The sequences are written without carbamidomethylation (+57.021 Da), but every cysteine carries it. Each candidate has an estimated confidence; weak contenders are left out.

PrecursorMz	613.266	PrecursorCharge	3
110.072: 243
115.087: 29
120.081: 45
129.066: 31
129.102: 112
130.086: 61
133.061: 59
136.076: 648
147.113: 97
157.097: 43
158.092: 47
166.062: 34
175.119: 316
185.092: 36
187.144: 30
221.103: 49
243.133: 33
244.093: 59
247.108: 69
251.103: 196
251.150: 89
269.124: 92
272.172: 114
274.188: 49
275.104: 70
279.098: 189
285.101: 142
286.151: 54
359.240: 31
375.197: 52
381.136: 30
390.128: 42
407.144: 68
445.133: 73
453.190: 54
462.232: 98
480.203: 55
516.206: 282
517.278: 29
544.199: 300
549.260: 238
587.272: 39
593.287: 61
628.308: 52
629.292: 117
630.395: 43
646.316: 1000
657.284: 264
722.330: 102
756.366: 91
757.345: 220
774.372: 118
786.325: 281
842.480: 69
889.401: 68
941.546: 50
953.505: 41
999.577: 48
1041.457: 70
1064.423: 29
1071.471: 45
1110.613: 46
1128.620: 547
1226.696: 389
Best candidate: HM[Oxidation]CVIEYDQPSSAER (prob. 0.99)
Elemental formula: C75H116N22O28S2
Matched intensity: 69%
Cleavages seen: 12 of 14
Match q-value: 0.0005
Observed mass: 1836.776 Da
Identified fragments: H immonium = 110.07, Y immonium = 136.08, internal PS-CO = 157.10, y(1)-NH3 = 158.09, y(1) = 175.12, internal PS = 185.09, b(2)-CH4SO = 221.10, internal IE = 243.13, internal DQ = 244.09, internal YD-CO = 251.10, internal YD = 279.10, b(2) = 285.10, y(2)-H2O = 286.15, y(3) = 375.20, b(3)-CH4SO = 381.14, internal M[Oxidation]CV = 407.14, b(3) = 445.13, y(4) = 462.23, b(4)-CH4SO = 480.20, a(4) = 516.21, b(4) = 544.20, y(5) = 549.26, b(5)-CH4SO = 593.29, y(6)-H2O = 628.31, y(6)-NH3 = 629.29, y(6) = 646.32, b(5) = 657.28, b(6)-CH4SO = 722.33, y(7)-H2O = 756.37, y(7)-NH3 = 757.35, y(7) = 774.37, b(6) = 786.33, y(8) = 889.40, b(8) = 1064.42

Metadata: Species listed for the study: Spodoptera frugiperda and Trichoplusia ni. Recorded for this sample: strain: Sf21; material: cells; extract: tryptic peptides, high pH reversed-phase prefractionated; method: MaxQuant Andromeda peak list, HCD FTMS. Enzymatic digestion was performed using trypsin. Note that fragments of known charge are reported as if singly charged.